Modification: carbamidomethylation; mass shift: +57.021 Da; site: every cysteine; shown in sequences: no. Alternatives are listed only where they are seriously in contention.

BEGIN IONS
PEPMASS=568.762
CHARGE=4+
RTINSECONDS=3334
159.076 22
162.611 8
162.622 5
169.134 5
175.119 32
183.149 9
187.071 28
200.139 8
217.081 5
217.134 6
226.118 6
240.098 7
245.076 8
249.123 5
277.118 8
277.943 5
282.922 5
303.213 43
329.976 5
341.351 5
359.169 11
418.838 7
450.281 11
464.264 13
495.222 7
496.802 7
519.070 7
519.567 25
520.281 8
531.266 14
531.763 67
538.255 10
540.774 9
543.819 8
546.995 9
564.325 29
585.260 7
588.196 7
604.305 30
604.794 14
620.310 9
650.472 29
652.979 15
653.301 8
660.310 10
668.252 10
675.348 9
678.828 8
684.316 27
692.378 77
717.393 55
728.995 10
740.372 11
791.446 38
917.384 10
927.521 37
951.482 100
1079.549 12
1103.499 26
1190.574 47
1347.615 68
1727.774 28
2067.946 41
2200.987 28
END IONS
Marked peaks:
y7+ 951.482
y5+ 692.378
y8-NH3++ 531.763
y9-H2O+ 1190.574
y2+ 303.213
y16-H2O+ 2067.946
y6+ 791.446
y1+ 175.119
y4+ 564.325
y13+ 1727.774
y17+ 2200.987
b2+ 187.071
a2+ 159.076
y15+++ 652.979
y9++ 604.794
y8+ 1079.549
y3+ 450.281
y12+++ 538.255
b8+ 917.384
internal DE 245.076
internal FE 277.118
y3-NH3++ 217.134
internal DE-CO 217.081
internal FE-CO 249.123
Call: ADETKDEQFEQCVQNFKR 99%
Molecular formula: C95H146N28O35S; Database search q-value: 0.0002; Order not fixed by the main ion series: T4-K5, E7-Q8

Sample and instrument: The sample derives from Carassius carassius. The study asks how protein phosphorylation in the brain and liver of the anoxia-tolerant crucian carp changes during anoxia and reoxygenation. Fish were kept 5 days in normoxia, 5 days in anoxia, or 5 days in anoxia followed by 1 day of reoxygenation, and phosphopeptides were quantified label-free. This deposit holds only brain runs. Experimental condition: material: brain; extract: phosphopeptides (TiO2 enrichment). Proteins were digested with trypsin. Tandem mass spectra were obtained on Q Exactive.